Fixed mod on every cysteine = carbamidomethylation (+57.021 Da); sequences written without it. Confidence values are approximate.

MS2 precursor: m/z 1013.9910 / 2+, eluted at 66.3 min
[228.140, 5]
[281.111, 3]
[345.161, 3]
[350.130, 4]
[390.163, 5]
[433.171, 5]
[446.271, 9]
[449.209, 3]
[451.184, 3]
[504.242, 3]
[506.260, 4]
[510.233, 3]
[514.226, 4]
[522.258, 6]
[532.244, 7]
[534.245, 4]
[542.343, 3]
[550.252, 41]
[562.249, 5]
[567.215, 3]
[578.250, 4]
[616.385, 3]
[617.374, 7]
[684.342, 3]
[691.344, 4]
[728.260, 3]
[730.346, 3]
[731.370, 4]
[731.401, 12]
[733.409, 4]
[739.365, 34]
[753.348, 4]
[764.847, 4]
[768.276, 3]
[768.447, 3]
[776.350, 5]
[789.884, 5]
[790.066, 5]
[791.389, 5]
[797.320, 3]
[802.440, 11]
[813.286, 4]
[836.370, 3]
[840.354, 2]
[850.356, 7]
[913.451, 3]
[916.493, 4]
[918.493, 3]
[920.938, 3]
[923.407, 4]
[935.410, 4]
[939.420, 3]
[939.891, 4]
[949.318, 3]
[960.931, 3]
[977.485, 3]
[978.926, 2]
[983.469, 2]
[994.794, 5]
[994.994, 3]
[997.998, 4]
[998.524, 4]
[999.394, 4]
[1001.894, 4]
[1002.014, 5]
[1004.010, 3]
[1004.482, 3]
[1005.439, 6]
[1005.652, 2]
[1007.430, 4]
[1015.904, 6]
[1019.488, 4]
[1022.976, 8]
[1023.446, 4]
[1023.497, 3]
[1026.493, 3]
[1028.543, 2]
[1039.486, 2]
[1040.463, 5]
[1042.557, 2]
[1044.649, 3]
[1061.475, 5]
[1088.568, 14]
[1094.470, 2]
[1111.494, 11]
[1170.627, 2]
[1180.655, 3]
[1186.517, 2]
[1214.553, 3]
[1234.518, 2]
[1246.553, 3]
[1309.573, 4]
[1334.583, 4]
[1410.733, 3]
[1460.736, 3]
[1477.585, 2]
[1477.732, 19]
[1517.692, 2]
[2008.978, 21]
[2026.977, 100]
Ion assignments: {"precursor": 2026.98, "b5": 550.25, "y14(2+)": 739.37, "y14": 1477.73, "y11": 1088.57, "y7": 731.40, "y8": 802.44, "b10": 1111.49, "y4": 446.27, "b5-H2O": 532.24, "a5": 522.26, "int(PEYTA)": 562.25, "int(PEY)": 390.16, "b7": 776.35, "b9": 1040.46, "y15(2+)": 789.88, "y9": 916.49, "int(SFDT)": 451.18, "b8": 939.42, "y6": 616.39, "b4": 449.21, "y17(2+)": 920.94}
Proposed sequence: VSFDTPEYTANADGIGTLR
Chance of being right: 0.99
Formula: C88H135N23O32 | Monoisotopic mass: 2025.9643 Da | Backbone bonds with an ion: 11 of 18 | Protein: GDP-mannose 4,6-dehydratase (gmd, A0A1M5L362) | Protein positions: 93-111 | Organism: Flavobacterium johnsoniae | Measured neutral mass: 2025.967 Da | Order not fixed by the main ion series: V1-S2, F3-D4, P6-E7, G14-I15, G16-R19

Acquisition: The sample was sourced from Flavobacterium johnsoniae. Sample details: medium: CYE medium. Digestion was done with trypsin. Acquisition was done on timsTOF Pro.